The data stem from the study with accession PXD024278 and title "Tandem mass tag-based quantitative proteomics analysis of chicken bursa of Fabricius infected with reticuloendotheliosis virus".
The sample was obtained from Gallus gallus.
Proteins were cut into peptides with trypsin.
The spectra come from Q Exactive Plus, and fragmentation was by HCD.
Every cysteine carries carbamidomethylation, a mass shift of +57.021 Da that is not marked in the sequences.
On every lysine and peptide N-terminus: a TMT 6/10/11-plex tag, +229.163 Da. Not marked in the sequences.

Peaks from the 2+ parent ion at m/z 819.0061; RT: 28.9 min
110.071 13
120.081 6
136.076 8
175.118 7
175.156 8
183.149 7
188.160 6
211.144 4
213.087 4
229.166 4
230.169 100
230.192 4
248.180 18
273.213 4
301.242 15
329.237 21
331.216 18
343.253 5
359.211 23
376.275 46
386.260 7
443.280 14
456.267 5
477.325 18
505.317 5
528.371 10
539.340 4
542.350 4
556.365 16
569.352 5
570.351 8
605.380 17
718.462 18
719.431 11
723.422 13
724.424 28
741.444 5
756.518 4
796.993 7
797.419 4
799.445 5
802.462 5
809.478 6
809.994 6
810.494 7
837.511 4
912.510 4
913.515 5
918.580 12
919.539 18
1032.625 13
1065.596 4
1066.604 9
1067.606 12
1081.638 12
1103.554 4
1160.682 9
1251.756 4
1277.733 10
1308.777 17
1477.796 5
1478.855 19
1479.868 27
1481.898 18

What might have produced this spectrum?
#1 VGGIYTVIQTK [near certain]

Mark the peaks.
y1 at 376.28, y2 at 477.33, y3 at 605.38, y4 at 718.46, y6 at 918.58, y7 at 1081.64, y9 at 1251.76, y10 at 1308.78, b1 at 329.24, b2 at 386.26, b3 at 443.28, b4 at 556.37, b5 at 719.43, b7 at 919.54, b8 at 1032.63, b9 at 1160.68, b6-H2O at 802.46, a1 at 301.24, a4 at 528.37, p-H2O++ at 809.99, p-NH3++ at 810.49, immonium Y at 136.08, intact tag at 230.17

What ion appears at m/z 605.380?
m/z 605.380, ion y3, the last 3 residues (QTK), charge 1+.

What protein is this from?
Glycogen [starch] synthase (GYS2, E1BXK3), residues 41 to 51.